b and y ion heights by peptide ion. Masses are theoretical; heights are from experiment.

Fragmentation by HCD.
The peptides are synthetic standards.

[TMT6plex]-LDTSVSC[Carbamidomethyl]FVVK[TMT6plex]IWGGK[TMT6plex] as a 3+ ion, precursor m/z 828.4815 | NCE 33
343.2543 400 b(1)
376.2757 509 y(1)
433.2972 230 y(2)
458.2812 609 b(2)
490.3187 579 y(3)
559.3289 90 b(3)
573.8736 210 y(6)(2+)
623.4078 250 y(7)(2+)
646.3609 210 b(4)
672.9420 120 y(8)(2+)
676.3979 999 y(4)
745.4293 250 b(5)
789.4821 509 y(5)
826.4916 130 y(10)(2+)
832.4614 130 b(6)
847.9812 899 b(11)(2+)
870.0076 220 y(11)(2+)
904.5233 579 b(12)(2+)
919.5417 80 y(12)(2+)
963.0578 70 y(13)(2+)
992.4920 200 b(7)
997.5629 200 b(13)(2+)
1013.5816 330 y(14)(2+)
1026.0736 100 b(14)(2+)
1054.5844 70 b(15)(2+)
1071.0951 360 y(15)(2+)
1139.5604 270 b(8)
1146.7400 320 y(6)
1238.6288 240 b(9)
1245.8083 200 y(7)
1337.6973 190 b(10)
1344.8767 80 y(8)

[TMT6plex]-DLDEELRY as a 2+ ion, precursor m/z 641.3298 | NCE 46
182.0812 60 y(1)
338.1823 60 y(2)
345.1971 430 b(1)
451.2664 180 y(3)
458.2812 150 b(2)
573.3082 999 b(3)
580.3090 70 y(4)
702.3508 470 b(4)
709.3515 130 y(5)
831.3934 250 b(5)
937.4625 90 y(7)

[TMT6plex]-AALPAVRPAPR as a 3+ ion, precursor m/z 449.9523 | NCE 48
172.1080 20 y(3)(2+)
175.1190 330 y(1)
220.6344 20 y(4)(2+)
272.1717 190 y(2)
301.2073 529 b(1)
343.2088 70 y(3)
372.2444 999 b(2)
432.2641 60 y(8)(2+)
440.2616 400 y(4)
454.7976 20 b(7)(2+)
485.3285 649 b(3)
488.8062 10 y(9)(2+)
503.3240 10 b(8)(2+)
524.3247 10 y(10)(2+)
582.3813 30 b(4)
596.3627 10 y(5)
653.4184 80 b(5)
863.5210 30 y(8)

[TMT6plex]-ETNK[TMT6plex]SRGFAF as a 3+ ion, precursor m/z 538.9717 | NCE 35
166.0863 999 y(1)
237.1234 515 y(2)
359.2128 318 b(1)
460.2605 469 b(2)
466.2843 863 b(4)(2+)
509.8003 424 b(5)(2+)
521.3058 76 y(7)(2+)
574.3034 61 b(3)
578.3273 121 y(8)(2+)
587.8508 45 b(6)(2+)
628.8511 439 y(9)(2+)
684.3464 121 y(6)
689.8958 61 b(8)(2+)
725.4144 76 b(9)(2+)

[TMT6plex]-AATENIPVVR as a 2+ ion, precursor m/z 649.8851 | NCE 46
175.1190 689 y(1)
274.1874 90 y(2)
301.2073 350 b(1)
372.2444 280 b(2)
373.2558 40 y(3)
470.3085 310 y(4)
473.2921 250 b(3)
583.3926 60 y(5)
602.3347 629 b(4)
697.4355 110 y(6)
716.3776 999 b(5)
826.4781 40 y(7)
829.4617 150 b(6)
927.5258 30 y(8)
998.5629 40 y(9)
1025.5829 10 b(8)

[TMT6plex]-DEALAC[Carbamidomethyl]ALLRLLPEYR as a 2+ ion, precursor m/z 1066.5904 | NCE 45
175.1190 739 y(1)
338.1823 999 y(2)
345.1971 809 b(1)
474.2397 999 b(2)
545.2769 859 b(3)
564.2776 290 y(4)
658.3609 559 b(4)
671.8712 80 b(10)(2+)
677.3617 110 y(5)
728.4132 40 b(11)(2+)
729.3980 380 b(5)
790.4457 120 y(6)
889.4287 270 b(6)
894.4955 40 y(15)(2+)
960.4658 280 b(7)
1073.5498 170 b(8)
1186.6339 60 b(9)

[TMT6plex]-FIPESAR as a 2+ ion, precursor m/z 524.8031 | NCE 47
175.1190 729 y(1)
246.1561 90 y(2)
280.1454 10 y(5)(2+)
333.1881 380 y(3)
377.2386 999 b(1)
462.2307 20 y(4)
490.3227 779 b(2)
559.2834 320 y(5)
672.3675 80 y(6)
716.4180 110 b(4)
803.4501 30 b(5)

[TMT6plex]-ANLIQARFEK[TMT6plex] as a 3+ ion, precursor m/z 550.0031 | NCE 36
301.2073 170 b(1)
326.6970 20 y(3)(2+)
376.2757 410 y(1)
404.7476 40 y(4)(2+)
415.2502 390 b(2)
440.2661 60 y(5)(2+)
498.8112 240 b(7)(2+)
504.2954 60 y(6)(2+)
505.3183 310 y(2)
528.3343 999 b(3)
560.8375 100 y(7)(2+)
572.3455 30 b(8)(2+)
617.3795 110 y(8)(2+)
636.8668 190 b(9)(2+)
641.4184 569 b(4)
652.3867 599 y(3)
674.4009 340 y(9)(2+)
769.4769 230 b(5)
840.5141 90 b(6)
879.5250 20 y(5)
1007.5836 50 y(6)
1120.6676 40 y(7)
1233.7517 10 y(8)

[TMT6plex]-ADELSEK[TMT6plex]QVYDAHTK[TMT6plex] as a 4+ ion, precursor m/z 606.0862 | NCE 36
301.2073 20 b(1)
307.6948 190 y(3)(2+)
343.2133 160 y(4)(2+)
376.2757 230 y(1)
400.7268 20 y(5)(2+)
416.2343 80 b(2)
477.3234 659 y(2)
482.2585 30 y(6)(2+)
545.2769 140 b(3)
614.3823 140 y(3)
616.3503 240 b(7)(2+)
649.0071 40 b(13)(3+)
658.3609 100 b(4)
680.3796 370 b(8)(2+)
682.6896 40 b(14)(3+)
685.4194 70 y(4)
729.9139 230 b(9)(2+)
745.3929 40 b(5)
800.4464 60 y(5)
811.4455 90 b(10)(2+)
868.9590 999 b(11)(2+)
874.4355 40 b(6)
882.4882 30 y(11)(2+)
904.4775 300 b(12)(2+)
963.5097 60 y(6)
1062.5781 20 y(7)